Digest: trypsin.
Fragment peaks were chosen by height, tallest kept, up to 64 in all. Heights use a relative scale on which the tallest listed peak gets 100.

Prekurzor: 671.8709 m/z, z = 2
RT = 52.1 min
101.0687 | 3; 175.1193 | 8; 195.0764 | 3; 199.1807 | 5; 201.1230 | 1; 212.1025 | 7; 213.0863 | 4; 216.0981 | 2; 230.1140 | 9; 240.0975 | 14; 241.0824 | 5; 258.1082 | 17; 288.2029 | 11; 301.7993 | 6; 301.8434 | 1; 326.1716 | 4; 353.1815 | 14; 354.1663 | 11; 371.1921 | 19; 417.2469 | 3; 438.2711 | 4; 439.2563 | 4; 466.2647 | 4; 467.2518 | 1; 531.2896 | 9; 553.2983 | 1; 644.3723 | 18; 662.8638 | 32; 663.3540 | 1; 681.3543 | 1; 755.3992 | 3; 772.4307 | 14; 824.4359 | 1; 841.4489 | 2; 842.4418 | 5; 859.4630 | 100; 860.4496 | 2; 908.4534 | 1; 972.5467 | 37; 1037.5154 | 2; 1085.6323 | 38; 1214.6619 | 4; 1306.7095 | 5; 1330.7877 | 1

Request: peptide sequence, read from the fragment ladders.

The precursor at m/z 671.8709, charge 2+, has a neutral mass of 1341.727 Da.

Take water plus a proton (19.018) as the start and read the y series from the C-terminus:
y1 175.1193: +156.1015 = R
y2 288.2029: +113.0836 = L/I
y3 417.2469: +129.0440 = E
y4 531.2896: +114.0427 = N
y5 644.3723: +113.0827 = L/I
y6 772.4307: +128.0584 = Q
y7 859.4630: +87.0323 = S
y8 972.5467: +113.0837 = L/I
y9 1085.6323: +113.0856 = L/I
From: last y ion; to: whole peptide (MH+); difference: 257.10 = tentatively A + W, or C(+57.02) + P, or E + Q, order unknown

For the b series, read from the N-terminus and start from a proton (1.007):
b2 258.1082: +257.1009 = tentatively A + W, or C(+57.02) + P, or E + Q, order unknown
b3 371.1921: +113.0839 = L/I

The steps fix <257.1009>LLSQLNELR, where a mass stands for residues that they leave open. Leu and Ile weigh the same, so both are written L.

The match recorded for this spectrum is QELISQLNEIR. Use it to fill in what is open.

QE weighs 257.101, for the gap of 257.1009.
Whole peptide: calculated 1341.725 Da, measured 1341.727.

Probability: 99%
Peak annotations: 175.1193 = y1+, 201.1230 = int. IS, 216.0981 = int. SQ, 230.1140 = a2+, 240.0975 = b2-H2O+, 241.0824 = b2-NH3+, 258.1082 = b2+, 288.2029 = y2+, 353.1815 = b3-H2O+, 354.1663 = b3-NH3+, 371.1921 = b3+, 417.2469 = y3+, 466.2647 = b4-H2O+, 467.2518 = b4-NH3+, 531.2896 = y4+, 553.2983 = b5-H2O+, 644.3723 = y5+, 662.8638 = p-H2O++, 663.3540 = p-NH3++, 681.3543 = b6-H2O+, 755.3992 = y6-NH3+, 772.4307 = y6+, 841.4489 = y7-H2O+, 842.4418 = y7-NH3+, 859.4630 = y7+, 972.5467 = y8+, 1085.6323 = y9+